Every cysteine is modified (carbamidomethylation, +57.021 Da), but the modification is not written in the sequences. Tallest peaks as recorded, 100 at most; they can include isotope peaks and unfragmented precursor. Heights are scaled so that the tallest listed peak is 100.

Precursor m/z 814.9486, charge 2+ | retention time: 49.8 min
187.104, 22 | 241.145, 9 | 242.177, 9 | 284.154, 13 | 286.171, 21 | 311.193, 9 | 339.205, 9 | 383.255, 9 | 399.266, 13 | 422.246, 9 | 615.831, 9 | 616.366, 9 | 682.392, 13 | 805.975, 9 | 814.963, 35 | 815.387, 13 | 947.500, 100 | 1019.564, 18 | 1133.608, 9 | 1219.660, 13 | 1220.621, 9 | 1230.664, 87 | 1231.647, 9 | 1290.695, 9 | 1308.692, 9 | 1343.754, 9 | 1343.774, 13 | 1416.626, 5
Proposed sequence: SVVLPSVPSSPQYIR
Assignment confidence: good, 90%
Runners-up: none close
PTMs: none
Theoretical neutral mass: 1627.8934 Da
Error: -6.6 ppm
Intensity explained: 67%
Bond coverage: 5 of 14
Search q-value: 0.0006
Peak assignments: 947.500 y8; 1230.664 y11; 814.963 prec²⁺; 187.104 b2; 286.171 b3; 399.266 b4; 682.392 b7; 615.831 y11²⁺; 805.975 prec-H2O²⁺; 1133.608 y10; 1231.647 y11 13C; 1343.754 y12

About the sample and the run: The digesting enzyme was trypsin.